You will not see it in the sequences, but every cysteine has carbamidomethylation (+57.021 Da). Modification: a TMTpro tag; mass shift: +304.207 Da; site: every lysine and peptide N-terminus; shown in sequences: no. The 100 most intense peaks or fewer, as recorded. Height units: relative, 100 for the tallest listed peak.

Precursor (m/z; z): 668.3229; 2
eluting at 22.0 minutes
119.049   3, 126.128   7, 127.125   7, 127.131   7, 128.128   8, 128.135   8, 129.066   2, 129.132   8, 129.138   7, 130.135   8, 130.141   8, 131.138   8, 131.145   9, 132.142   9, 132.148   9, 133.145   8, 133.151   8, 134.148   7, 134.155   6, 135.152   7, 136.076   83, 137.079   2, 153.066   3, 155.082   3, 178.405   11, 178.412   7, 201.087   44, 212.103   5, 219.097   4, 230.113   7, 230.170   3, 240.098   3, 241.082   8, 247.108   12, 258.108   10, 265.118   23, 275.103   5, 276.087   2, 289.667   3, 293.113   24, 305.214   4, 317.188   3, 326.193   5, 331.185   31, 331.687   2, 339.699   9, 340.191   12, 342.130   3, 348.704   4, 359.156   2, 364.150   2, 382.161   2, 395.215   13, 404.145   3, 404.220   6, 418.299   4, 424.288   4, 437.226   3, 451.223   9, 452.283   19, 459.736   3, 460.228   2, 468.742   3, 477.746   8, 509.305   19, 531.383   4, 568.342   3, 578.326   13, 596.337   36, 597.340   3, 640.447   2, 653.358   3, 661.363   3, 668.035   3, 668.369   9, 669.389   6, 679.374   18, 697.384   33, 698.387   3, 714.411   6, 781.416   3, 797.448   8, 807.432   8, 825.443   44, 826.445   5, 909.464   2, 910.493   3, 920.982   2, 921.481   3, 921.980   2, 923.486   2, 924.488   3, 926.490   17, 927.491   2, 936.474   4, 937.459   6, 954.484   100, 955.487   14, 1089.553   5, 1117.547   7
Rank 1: FGSTQEYEA
Certainty: 99%
Mods: only the fixed ones
Molecular formula: C53[13C]7H87N11[15N]2O21
Error: -0.2 ppm
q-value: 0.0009
Organism: Homo sapiens
Cleavage: one end was not made by the enzyme
Matched peaks: 126.128 reporter ion, 127.125 reporter ion, 127.131 reporter ion, 128.128 reporter ion, 128.135 reporter ion, 129.132 reporter ion, 129.138 reporter ion, 130.135 reporter ion, 130.141 reporter ion, 131.138 reporter ion, 131.145 reporter ion, 132.142 reporter ion, 132.148 reporter ion, 133.145 reporter ion, 133.151 reporter ion, 134.148 reporter ion, 134.155 reporter ion, 135.152 reporter ion, 136.076 imm Y, 137.079 imm Y isotope, 201.087 y2-H2O, 212.103 internal TQ-H2O, 219.097 y2, 230.113 internal TQ, 240.098 internal QE-H2O, 258.108 internal QE, 265.118 internal EY-CO, 275.103 internal EY-H2O, 293.113 internal EY, 305.214 tag ion, 359.156 internal TQE, 364.150 y3-H2O, 382.161 y3, 424.288 a1, 452.283 b1, 509.305 b2, 568.342 a3, 578.326 b3-H2O, 596.337 b3, 597.340 b3 isotope, 669.389 a4, 679.374 b4-H2O, 697.384 b4, 698.387 b4 isotope, 797.448 a5, 807.432 b5-H2O, 825.443 b5, 826.445 b5 isotope, 926.490 a6, 927.491 a6 isotope, 936.474 b6-H2O, 937.459 b6-NH3, 954.484 b6, 955.487 b6 isotope, 1089.553 a7, 1117.547 b7

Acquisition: The sample was taken from Homo sapiens. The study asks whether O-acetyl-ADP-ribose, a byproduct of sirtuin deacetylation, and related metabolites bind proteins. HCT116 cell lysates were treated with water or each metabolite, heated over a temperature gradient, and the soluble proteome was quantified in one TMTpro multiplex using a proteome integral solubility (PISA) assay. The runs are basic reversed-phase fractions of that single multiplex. Sample conditions: strain: HCT116; material: cell lysate; extract: soluble fraction after 48-58 °C heat gradient; multiplexed treatments: water control, O-acetyl-ADP-ribose, ADP-ribose, nicotinamide, NAD, AMP (1 mM each). The digestion used trypsin. MS instrument: Orbitrap Fusion Lumos | fragmentation: HCD.